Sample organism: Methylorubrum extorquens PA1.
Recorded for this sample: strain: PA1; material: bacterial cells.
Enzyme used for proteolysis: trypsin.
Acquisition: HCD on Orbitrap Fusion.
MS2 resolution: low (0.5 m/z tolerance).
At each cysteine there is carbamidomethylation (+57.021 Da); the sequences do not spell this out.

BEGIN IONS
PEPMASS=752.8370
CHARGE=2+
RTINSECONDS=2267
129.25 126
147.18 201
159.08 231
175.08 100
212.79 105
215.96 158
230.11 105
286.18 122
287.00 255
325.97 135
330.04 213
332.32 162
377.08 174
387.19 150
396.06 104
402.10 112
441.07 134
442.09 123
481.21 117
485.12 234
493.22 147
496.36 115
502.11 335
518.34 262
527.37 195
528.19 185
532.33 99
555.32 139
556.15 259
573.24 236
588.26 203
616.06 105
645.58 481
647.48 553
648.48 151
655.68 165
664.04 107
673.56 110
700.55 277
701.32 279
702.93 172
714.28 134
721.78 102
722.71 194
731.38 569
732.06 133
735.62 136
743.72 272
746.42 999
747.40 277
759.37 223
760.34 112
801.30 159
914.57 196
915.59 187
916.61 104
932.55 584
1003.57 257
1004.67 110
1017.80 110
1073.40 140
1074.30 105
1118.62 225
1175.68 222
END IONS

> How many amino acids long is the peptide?
14 amino acid residues.

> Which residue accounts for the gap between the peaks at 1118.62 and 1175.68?
Observed difference: 57.06. Matching residue: glycine (G). Residue mass: 57.02.

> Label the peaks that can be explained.
147.18 y1 +K, 332.32 y3 +GK, 518.34 y5 +AD, 647.48 y6 +E, 746.42 y7 +V, 932.55 y8 +W, 1003.57 y9 +A, 1118.62 y10 +D, 1175.68 y11 +G, 645.58 y12^2 +N, 702.93 y13^2 +D, 330.04 b3 +(+43.01)-GDN, 387.19 b4 +G, 502.11 b5 +D, 573.24 b6 +A, 759.37 b7 +W, 914.57 y8-H2O, 485.12 b5-NH3, 555.32 b6-H2O, 556.15 b6-NH3, 731.38 a7, 159.08 W immonium, 648.48 y6 iso1, 747.40 y7 iso1, 760.34 b7 iso1, 1004.67 y9 iso1

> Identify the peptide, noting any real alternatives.
1. (+43.01)-GDNGDAWVEADGKK: probable, 85%

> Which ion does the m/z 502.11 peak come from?
At m/z 502.11: b5, corresponding to the first 5 residues (GDNGD), charge 1+.

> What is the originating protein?
Chaperone protein DnaK (dnaK, A9W6R7), residues 96 to 109.